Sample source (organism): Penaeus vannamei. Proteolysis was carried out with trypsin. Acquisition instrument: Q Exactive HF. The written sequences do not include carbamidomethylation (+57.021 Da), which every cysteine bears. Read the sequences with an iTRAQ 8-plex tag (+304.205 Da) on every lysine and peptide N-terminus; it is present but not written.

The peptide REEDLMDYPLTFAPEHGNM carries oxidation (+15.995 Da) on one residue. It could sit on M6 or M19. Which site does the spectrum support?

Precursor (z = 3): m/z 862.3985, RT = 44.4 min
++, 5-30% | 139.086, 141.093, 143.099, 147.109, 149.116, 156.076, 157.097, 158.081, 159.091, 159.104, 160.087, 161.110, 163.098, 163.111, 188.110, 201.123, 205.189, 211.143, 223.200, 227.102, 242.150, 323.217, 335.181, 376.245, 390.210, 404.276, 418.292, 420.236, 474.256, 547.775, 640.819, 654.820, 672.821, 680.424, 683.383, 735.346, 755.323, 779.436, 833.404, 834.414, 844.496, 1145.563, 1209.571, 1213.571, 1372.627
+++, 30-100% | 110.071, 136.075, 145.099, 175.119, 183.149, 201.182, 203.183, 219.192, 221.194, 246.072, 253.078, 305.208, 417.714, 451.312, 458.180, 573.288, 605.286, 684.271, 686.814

Take y4 at 458.180, b7 2+ at 605.286 and y6 at 684.271: this evidence fits M6 and not M19. Site assignment: M6 (REEDLM[+15.9949]DYPLTFAPEHGNM).

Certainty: very high
Interpreted peaks: 110.071 [imm(H)] | 136.075 [imm(Y)] | 305.208 [whole tag] | 417.714 [b4 2+] | 458.180 [y4] | 474.256 [b5 2+] | 547.775 [b6 2+] | 605.286 [b7 2+] | 684.271 [y6] | 686.814 [b8 2+] | 735.346 [b9 2+] | 755.323 [y7] | 833.404 [b11-H2O 2+] | 834.414 [b4] | 1145.563 [b7-CH4SO] | 1209.571 [b7] | 1213.571 [y11] | 1372.627 [b8]